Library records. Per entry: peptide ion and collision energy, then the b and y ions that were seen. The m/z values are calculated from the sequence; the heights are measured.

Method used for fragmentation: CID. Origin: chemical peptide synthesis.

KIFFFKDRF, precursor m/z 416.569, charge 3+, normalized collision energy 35
560.303 : 100 "y8++",
503.761 : 60 "y7++",
437.214 : 21 "y3",
565.309 : 16 "y4",
430.227 : 11 "y6++",
322.187 : 6 "y2",
356.692 : 6 "y5++",
536.323 : 4 "b4",
283.158 : 4 "y4++",
712.378 : 4 "y5",
859.446 : 3 "y6",
683.392 : 3 "b5",
166.086 : 2 "y1",
463.760 : 2 "b7++",
541.811 : 2 "b8++",
389.255 : 1 "b3",
406.247 : 1 "b6++",
242.186 : 1 "b2",
1006.515 : 1 "y7",
195.131 : 1 "b3++",
219.111 : 1 "y3++",
926.513 : 1 "b7",
1082.615 : 1 "b8"

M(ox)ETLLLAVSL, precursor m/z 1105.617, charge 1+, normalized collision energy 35
887.491 : 100 "b8",
974.523 : 51 "b9",
788.422 : 31 "b7",
717.385 : 9 "b6",
604.301 : 7 "b5",
615.408 : 2 "y6",
491.217 : 2 "b4",
502.324 : 1 "y5",
728.492 : 1 "y7",
829.539 : 1 "y8",
378.133 : 1 "b3",
389.239 : 1 "y4",
318.202 : 1 "y3"

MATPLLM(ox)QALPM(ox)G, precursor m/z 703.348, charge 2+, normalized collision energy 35
1086.569 : 100 "b10",
320.127 : 65 "y3",
632.307 : 21 "y6",
779.343 : 18 "y7",
1102.563 : 18 "y10",
627.353 : 18 "b6",
973.485 : 14 "b9",
774.389 : 12 "b7",
433.212 : 12 "y4",
892.427 : 8 "y8",
514.269 : 5 "b5",
304.133 : 5 "b3",
902.447 : 3 "b8",
504.249 : 2 "y5",
223.075 : 1 "y2",
1183.621 : 1 "b11",
401.185 : 1 "b4",
1203.611 : 1 "y11",
203.085 : 1 "b2",
1330.657 : 1 "b12"

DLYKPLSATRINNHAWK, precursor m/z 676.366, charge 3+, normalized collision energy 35
847.952 : 100 "b15++",
655.331 : 78 "y5",
649.342 : 32 "y11++",
940.992 : 32 "b16++",
812.434 : 24 "b14++",
333.192 : 20 "y2",
743.904 : 16 "b13++",
769.374 : 14 "y6",
570.307 : 14 "y9++",
617.329 : 14 "b5",
629.861 : 14 "b11++",
705.884 : 12 "y12++",
392.182 : 11 "b3",
573.319 : 11 "b10++",
817.445 : 10 "b7",
882.458 : 9 "y7",
404.229 : 8 "y3",
520.277 : 8 "b4",
229.118 : 7 "b2",
409.226 : 7 "b7++",
541.288 : 6 "y4",
956.531 : 5 "y16++",
730.413 : 4 "b6",
495.269 : 4 "b9++",
888.483 : 3 "b8",
1139.607 : 3 "y9",
385.191 : 3 "y6++",
1038.559 : 2 "y8",
444.745 : 2 "b8++",
271.148 : 2 "y4++",
328.169 : 2 "y5++",
989.530 : 2 "b9",
1297.676 : 1 "y11",
1258.715 : 1 "b11",
1410.760 : 1 "y12",
1210.644 : 1 "y10",
1486.801 : 1 "b13",
1145.631 : 1 "b10"

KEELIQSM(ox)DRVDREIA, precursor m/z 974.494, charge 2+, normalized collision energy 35
488.244 : 100 "b8++",
488.283 : 100 "y4",
673.343 : 98 "b11++",
929.970 : 88 "b15++",
858.479 : 84 "y7",
910.446 : 68 "y15++",
845.925 : 66 "y14++",
1460.705 : 60 "b12",
1090.509 : 54 "b9",
781.404 : 43 "y13++",
873.428 : 20 "b14++",
603.310 : 19 "y5",
808.907 : 16 "b13++",
828.446 : 14 "b7",
702.378 : 13 "y6",
613.356 : 9 "b5",
604.290 : 8 "y10++",
741.414 : 8 "b6",
387.187 : 7 "b3",
500.271 : 5 "b4",
487.257 : 5 "y8++",
668.320 : 5 "y11++",
1345.678 : 4 "b11",
724.862 : 4 "y12++",
1246.610 : 4 "b10",
1120.542 : 3 "y9",
730.856 : 2 "b12++",
1448.716 : 2 "y12",
1819.885 : 2 "y15",
332.182 : 1 "y3",
1616.806 : 1 "b13",
1207.574 : 1 "y10"